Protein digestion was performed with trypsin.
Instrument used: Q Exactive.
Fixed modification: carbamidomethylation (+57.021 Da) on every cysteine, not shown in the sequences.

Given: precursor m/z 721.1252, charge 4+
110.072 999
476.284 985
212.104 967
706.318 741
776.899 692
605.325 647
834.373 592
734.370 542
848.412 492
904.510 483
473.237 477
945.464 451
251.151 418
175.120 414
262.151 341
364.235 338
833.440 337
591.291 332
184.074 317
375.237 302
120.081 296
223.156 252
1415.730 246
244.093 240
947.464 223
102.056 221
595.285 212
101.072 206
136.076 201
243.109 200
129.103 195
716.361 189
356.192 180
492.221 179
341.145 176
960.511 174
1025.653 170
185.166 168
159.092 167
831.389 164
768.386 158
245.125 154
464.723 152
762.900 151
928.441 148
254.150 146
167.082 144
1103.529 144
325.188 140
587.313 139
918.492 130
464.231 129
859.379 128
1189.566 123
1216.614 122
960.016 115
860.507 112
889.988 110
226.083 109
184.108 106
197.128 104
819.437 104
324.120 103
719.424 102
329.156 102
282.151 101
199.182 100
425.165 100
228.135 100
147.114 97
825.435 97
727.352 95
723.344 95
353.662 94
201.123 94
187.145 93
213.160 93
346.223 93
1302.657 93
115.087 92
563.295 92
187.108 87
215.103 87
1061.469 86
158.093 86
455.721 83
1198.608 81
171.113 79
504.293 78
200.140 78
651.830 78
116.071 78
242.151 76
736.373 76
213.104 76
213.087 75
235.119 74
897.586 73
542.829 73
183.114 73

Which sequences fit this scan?
- GRDYVDQLNQILHILGTPNEETLSR (99%)

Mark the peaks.
imm. Q (101.07), imm. E (102.06), imm. H (110.07), imm. Y (136.08), y1-NH3 (158.09), int(LG) (171.11), y1 (175.12), int(LS-H2O) (183.11), int(PN-CO) (184.11), int(VD-CO) (187.11), int(LN-CO) (200.14), int(LS) (201.12), int(PN) (212.10), int(VD) (215.10), int(LH-CO) (223.16), int(LN) (228.14), int(QL) (242.15), int(NQ) (243.11), int(DQ) (244.09), y2-NH3 (245.13), int(LH) (251.15), y2 (262.15), b3 (329.16), int(PNE) (341.15), b6(2+) (353.66), int(QLN) (356.19), int(ILH) (364.24), y3 (375.24), y8-H2O(2+) (464.23), y8-NH3(2+) (464.72), y8(2+) (473.24), y4 (476.28), b4 (492.22), a5 (563.30), y5-H2O (587.31), b5 (591.29), b10(2+) (595.29), y5 (605.33), b11(2+) (651.83), b6 (706.32), y6-H2O (716.36), y6 (734.37), b13-NH3(2+) (768.39), b13(2+) (776.90), y7-NH3 (831.39), b14(2+) (833.44), b7 (834.37), y7 (848.41), b15(2+) (889.99), b16(2+) (918.49), y8-NH3 (928.44), y8 (945.46), b8 (947.46), b17-H2O(2+) (960.02), b17-NH3(2+) (960.51), y10 (1103.53), b10 (1189.57), y11-H2O (1198.61), y11 (1216.61), b11 (1302.66), b12 (1415.73)

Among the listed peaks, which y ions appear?
y1, y2, y3, y4, y5, y6, y7, y8, y10 and y11.

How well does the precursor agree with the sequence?
The calculated m/z is 721.1255, so the error is -0.4 ppm.

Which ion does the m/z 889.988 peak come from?
Ion: b15(2+). m/z: 889.988. Corresponds to the first 15 residues (GRDYVDQLNQILHIL), charge 2+.

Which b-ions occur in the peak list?
b3, b4, b5, b6, b7, b8, b10, b11, b12, b13, b14, b15 and b16.